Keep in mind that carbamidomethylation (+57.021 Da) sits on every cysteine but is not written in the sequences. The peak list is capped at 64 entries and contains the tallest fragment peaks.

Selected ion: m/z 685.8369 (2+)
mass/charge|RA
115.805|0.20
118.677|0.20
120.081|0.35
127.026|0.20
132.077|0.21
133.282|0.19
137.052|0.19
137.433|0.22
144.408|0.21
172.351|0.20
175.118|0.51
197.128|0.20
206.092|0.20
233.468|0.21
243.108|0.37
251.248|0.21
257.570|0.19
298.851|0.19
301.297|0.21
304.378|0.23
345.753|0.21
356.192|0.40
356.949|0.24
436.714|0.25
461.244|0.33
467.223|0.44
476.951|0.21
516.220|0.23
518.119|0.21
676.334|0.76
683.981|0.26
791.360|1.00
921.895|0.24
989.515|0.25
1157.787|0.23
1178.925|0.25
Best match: [Gln->pyro-Glu]-QINQLDSQSAQR
Chance of being right: 90%
Calculated monoisotopic mass: 1369.6586 Da
Precursor mass error: +0.5 ppm
Matched intensity: 36%
Organism: Sparus aurata
Measured neutral mass: 1369.659 Da
Order not fixed by the main ion series: Q1-Q4, S7-Q8, S9-Q11
Interpreted peaks: 175.118 (y1), 197.128 (a2), 356.192 (INQ internal), 461.244 (y4), 467.223 (b4), 676.334 (y6), 791.360 (y7)

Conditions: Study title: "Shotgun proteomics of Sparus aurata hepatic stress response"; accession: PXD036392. The sample derives from Sparus aurata. The sample: material: liver; trial: net handling; time: 45 days. The peptides come from proteins digested with trypsin. Data acquired on Q Exactive.